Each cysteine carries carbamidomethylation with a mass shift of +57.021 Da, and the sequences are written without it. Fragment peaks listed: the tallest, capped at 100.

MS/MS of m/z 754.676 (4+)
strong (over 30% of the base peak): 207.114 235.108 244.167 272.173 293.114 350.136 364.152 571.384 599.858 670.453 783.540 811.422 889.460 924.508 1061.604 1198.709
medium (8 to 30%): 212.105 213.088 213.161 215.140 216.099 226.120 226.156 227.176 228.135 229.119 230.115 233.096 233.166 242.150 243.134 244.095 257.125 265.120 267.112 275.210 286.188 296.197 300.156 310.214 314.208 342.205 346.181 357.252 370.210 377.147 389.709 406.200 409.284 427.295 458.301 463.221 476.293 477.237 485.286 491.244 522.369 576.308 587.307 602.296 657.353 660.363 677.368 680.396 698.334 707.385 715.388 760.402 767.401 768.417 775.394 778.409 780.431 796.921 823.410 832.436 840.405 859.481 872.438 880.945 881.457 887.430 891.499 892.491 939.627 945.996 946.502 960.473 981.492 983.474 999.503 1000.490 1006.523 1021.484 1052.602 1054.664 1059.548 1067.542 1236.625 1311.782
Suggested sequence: KFTVSNTIDTEKIDANLADGVLVLTLPK
Reliability: 99%
Elemental formula: C135H227N33O44; Matched intensity: 33%; Residues whose order the peaks leave open: K1-V4, S5-N6, T10-E11, K12-D14, P27-K28
Peak labels: y2-H2O (226.156), internal ADG (244.095), y2 (244.167), internal VLT-H2O (296.197), internal IDA (300.156), internal VLT (314.208), y3 (357.252), internal ANLA (370.210), b7++ (389.709), internal LVLT (427.295), y4 (458.301), b4 (476.293), y5 (571.384), y6 (670.453), b6 (677.368), b7-H2O (760.402), b7 (778.409), y22+++ (780.431), y7 (783.540), b14++ (796.921), b15++ (832.436), b16-NH3++ (880.945), b16++ (889.460), b8 (891.499), y9 (939.627), b17++ (945.996), b17++ 13C (946.502), b9 (1006.523), y10 (1054.664), b20++ (1067.542), b11 (1236.625)

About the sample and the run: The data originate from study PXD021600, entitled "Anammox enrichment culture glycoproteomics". The study's record names Candidatus Kuenenia stuttgartensis and Candidatus Brocadia sapporoensis. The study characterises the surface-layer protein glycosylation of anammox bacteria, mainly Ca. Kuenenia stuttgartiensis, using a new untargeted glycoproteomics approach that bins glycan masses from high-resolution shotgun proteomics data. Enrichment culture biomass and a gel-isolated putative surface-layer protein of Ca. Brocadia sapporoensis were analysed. Cleaved with trypsin. Peptides were fragmented with HCD and the spectra were recorded on Q Exactive.